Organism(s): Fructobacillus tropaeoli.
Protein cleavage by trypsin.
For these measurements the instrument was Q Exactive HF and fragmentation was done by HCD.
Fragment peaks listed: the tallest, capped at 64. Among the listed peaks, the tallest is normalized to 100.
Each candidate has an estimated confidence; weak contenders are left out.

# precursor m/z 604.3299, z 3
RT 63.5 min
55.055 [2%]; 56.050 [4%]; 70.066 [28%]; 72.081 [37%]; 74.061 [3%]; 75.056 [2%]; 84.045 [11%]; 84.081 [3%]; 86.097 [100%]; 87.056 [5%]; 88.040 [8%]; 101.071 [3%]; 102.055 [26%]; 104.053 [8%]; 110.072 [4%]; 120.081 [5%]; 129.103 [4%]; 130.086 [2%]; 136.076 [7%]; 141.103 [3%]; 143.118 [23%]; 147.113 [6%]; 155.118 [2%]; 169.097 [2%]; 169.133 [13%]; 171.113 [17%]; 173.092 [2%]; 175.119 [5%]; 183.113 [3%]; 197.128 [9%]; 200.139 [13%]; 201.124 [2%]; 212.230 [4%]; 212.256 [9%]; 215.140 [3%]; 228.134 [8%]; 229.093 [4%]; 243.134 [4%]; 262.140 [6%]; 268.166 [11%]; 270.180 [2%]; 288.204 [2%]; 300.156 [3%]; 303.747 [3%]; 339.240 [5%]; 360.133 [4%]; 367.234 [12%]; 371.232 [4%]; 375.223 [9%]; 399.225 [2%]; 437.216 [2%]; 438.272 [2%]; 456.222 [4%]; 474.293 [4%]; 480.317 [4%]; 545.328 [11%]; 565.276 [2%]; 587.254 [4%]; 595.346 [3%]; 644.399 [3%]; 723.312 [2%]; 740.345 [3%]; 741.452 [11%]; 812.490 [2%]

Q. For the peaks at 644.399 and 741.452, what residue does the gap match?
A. Between the peaks lies a gap of 97.053, matching proline (P), for which the residue mass is 97.053.

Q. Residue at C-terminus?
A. Lysine, K.

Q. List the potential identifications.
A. NLNNMLGLEAPVAVIDK (99%)

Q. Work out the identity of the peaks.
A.
147.113: y1
74.061: y1(2+)
262.140: y2
375.223: y3
474.293: y4
545.328: y5
644.399: y6
741.452: y7
371.232: y7(2+)
812.490: y8
228.134: b2
456.222: b4
587.254: b5
129.103: y1-18
130.086: y1-17
740.345: b7-17
87.056: a1
200.139: a2
141.103: internal AP-28
143.118: internal LG-28
169.097: internal AP
169.133: internal PV-28
171.113: internal LG
197.128: internal PV
215.140: internal LE-28
229.093: internal NN
243.134: internal LE
268.166: internal APV
270.180: internal VAV
300.156: internal GLE
360.133: internal NNM
367.234: internal PVAV
399.225: internal AVID
480.317: internal PVAVI
595.346: internal PVAVID
70.066: P immonium
72.081: V immonium
84.045: E-18 immonium
84.081: K-17 immonium
86.097: L/I immonium
88.040: D immonium
102.055: E immonium
104.053: M immonium

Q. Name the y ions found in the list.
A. y1, y2, y3, y4, y5, y6, y7 and y8.

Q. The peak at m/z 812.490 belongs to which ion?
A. The ion observed at m/z 812.490 is y8. It represents the last 8 residues (APVAVIDK), charge 1+.